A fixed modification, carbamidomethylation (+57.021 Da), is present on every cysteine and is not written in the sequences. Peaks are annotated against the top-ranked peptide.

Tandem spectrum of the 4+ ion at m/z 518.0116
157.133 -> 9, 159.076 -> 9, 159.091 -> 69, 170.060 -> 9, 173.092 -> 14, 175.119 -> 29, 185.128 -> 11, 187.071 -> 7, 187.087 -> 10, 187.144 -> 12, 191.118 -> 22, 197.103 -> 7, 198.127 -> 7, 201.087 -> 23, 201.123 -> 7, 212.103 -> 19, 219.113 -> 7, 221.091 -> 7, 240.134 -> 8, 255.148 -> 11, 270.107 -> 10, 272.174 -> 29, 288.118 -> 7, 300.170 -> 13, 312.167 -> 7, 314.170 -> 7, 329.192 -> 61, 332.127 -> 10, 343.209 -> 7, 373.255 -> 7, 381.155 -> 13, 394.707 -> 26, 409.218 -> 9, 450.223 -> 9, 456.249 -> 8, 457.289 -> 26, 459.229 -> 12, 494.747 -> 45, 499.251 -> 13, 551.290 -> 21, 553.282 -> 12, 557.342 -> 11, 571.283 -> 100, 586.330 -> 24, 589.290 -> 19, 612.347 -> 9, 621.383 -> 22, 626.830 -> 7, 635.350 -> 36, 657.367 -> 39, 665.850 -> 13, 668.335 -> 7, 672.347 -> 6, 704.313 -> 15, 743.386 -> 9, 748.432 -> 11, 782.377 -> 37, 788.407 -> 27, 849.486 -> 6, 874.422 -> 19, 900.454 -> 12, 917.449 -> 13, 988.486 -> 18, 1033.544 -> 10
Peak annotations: 571.283 [b5], 159.091 [immonium W], 329.192 [y3], 494.747 [y9^2], 657.367 [y6], 782.377 [b7], 272.174 [internal-WL-CO], 175.119 [y1], 788.407 [y7], 457.289 [y4], 394.707 [y7^2], 586.330 [y5], 201.087 [internal-AE], 551.290 [y10^2], 212.103 [internal-PN], 988.486 [y9], 173.092 [internal-AE-CO], 300.170 [internal-WL], 917.449 [y8], 459.229 [y8^2], 185.128 [internal-LA], 332.127 [internal-AEM], 157.133 [internal-LA-CO], 450.223 [y8-H2O^2], 312.167 [y3-NH3], 314.170 [internal-LAE], 197.103 [b2-NH3], 668.335 [b6]
Candidates, best first:
1. GRELDPNWLAEMAEKPGR - 0.99
Modified residues: none
Formula: C89H141N27O28S
Error: +0.6 ppm
Matched intensity: 64%
Bond coverage: 12 of 17
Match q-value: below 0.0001
Order not shown by the fragments: G1-D5, P16-G17

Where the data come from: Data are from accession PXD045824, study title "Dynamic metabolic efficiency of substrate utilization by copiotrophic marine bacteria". The study's record names Alteromonas macleodii and Ruegeria pomeroyi DSS-3. The proteins had been digested by trypsin. The peptides were measured on Orbitrap Fusion.